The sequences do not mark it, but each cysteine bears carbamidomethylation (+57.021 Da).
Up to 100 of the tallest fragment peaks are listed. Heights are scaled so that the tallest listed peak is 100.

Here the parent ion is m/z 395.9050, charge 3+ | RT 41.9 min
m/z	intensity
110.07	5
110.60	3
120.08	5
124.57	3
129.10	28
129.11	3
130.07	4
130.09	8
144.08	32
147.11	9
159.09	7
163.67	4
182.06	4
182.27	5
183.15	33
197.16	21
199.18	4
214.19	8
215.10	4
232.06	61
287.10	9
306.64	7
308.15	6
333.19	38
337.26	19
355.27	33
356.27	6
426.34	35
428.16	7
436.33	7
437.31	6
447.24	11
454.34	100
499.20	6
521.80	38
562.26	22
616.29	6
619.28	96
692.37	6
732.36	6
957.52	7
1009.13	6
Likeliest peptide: KIIVLGN[+0.9840]NWK (0.90); or KIIVLGNN[+0.9840]WK (0.05)
PTMs: deamidation on N7; Formula: C56H92N14O14; Calculated mass: 1184.6917 Da; Precursor mass error: +1.2 ppm; Matched intensity: 61%; From protein: SEC14-like protein 3 (SEC14L3, Q9UDX4); Organism: Homo sapiens; Measured neutral mass: 1184.693 Da
What each peak is for the first candidate: y1 = 147.11 | y2 = 333.19 | y3 = 447.24 | y4 = 562.26 | y5 = 619.28 | y6 = 732.36 | b3 = 355.27 | b4 = 454.34 | y1-18 = 129.10 | y1-17 = 130.09 | b3-18 = 337.26 | b4-18 = 436.33 | b4-17 = 437.31 | a2 = 214.19 | a4 = 426.34 | internal GN[+0.9840]N = 287.10 | immonium W = 159.09

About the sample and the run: Origin (species): Homo sapiens. Digested with trypsin. Acquired with HCD fragmentation.